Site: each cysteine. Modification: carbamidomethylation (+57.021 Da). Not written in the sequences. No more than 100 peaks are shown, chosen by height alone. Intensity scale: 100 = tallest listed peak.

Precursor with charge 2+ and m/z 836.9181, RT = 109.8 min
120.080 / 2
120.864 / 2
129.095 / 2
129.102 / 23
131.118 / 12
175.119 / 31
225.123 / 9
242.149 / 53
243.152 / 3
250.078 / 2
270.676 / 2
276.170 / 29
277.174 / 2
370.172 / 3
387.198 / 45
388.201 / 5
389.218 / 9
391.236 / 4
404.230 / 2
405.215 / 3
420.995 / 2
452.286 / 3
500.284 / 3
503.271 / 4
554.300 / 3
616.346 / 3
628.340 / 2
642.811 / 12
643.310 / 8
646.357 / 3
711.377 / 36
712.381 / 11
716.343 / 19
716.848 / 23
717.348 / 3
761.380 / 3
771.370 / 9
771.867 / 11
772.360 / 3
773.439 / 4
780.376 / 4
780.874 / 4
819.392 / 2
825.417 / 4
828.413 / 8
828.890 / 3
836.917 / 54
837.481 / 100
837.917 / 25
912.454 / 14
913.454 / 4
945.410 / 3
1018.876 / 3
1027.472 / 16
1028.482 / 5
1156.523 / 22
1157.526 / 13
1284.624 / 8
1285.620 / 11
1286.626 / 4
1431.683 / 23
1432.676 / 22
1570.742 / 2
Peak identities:
836.92 parent^2
242.15 b2
387.20 y3
711.38 y6
175.12 y1
276.17 internal FK
716.85 y12^2 isotope
1431.68 y12
1156.52 y10
1432.68 y12 isotope
716.34 y12^2
1027.47 y9
912.45 y8
1157.53 y10 isotope
642.81 y11^2
1285.62 y11 isotope
771.87 y13-17^2
712.38 y6 isotope
389.22 b3
225.12 b2-17
771.37 y13-18^2
1284.62 y11
643.31 y11^2 isotope
828.41 parent-17^2
388.20 y3 isotope
1028.48 y9 isotope
1286.63 y11 2nd isotope
825.42 y7
913.45 y8 isotope
780.87 y13^2 isotope
780.38 y13^2
370.17 y3-17
500.28 y4
761.38 b6
243.15 b2 isotope
646.36 b5
717.35 y12^2 2nd isotope
405.22 internal FKE
628.34 b5-18
277.17 internal FK isotope
404.23 internal QFK
120.08 immonium F
Candidate sequences:
- IQFKEDSNPNLPDR - near certain, 99%
Modifications: none
Formula: C72H113N21O25
Calculated mass: 1671.8216 Da
Matched intensity: 73%
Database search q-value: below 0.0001
Protein: K Homology domain-containing protein (TRIADDRAFT_53440, B3RP85)

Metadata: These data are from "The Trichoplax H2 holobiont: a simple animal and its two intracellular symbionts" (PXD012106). Species: Trichoplax sp. H2. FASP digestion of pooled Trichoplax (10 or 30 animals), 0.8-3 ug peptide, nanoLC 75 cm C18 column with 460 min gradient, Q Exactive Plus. Experimental condition: material: whole animals. The proteins were cleaved with trypsin. Precursors were fragmented using HCD.